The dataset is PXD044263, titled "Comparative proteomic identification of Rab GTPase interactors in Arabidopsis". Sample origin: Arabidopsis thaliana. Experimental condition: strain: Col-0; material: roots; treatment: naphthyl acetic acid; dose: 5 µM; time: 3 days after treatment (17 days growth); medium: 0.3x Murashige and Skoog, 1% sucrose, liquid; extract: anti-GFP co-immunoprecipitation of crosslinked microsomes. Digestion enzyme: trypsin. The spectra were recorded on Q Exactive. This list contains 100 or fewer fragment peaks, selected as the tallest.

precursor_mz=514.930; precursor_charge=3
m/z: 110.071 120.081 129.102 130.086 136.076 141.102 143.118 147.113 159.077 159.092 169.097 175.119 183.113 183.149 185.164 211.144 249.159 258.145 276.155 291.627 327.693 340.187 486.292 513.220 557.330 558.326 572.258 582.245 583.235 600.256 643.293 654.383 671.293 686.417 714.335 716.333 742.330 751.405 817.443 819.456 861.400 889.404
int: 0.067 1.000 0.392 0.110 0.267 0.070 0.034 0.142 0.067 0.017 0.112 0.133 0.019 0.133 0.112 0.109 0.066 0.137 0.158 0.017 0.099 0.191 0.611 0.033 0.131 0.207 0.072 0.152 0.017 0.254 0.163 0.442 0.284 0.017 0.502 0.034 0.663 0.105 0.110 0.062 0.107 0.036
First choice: C[+57.0215]RVN[-17.0265]SAAFPAPIEK [70%]; or another sequence or form [30%]
What each peak is:
120.081: Imm-F
129.102: y1-H2O+
130.086: y1-NH3+
141.102: PA-CO internal
147.113: y1+
159.077: SA internal
169.097: PA internal
183.149: PI-CO internal
211.144: PI internal
258.145: y2-H2O+
276.155: y2+
291.627: b5-H2O++
327.693: y6++
340.187: PIE internal
486.292: y4+
513.220: b4+
557.330: y5+
572.258: a5+
582.245: b5-H2O+
583.235: b5-NH3+
600.256: b5+
654.383: y6+
671.293: b6+
714.335: a7+
742.330: b7+
861.400: a8+
889.404: b8+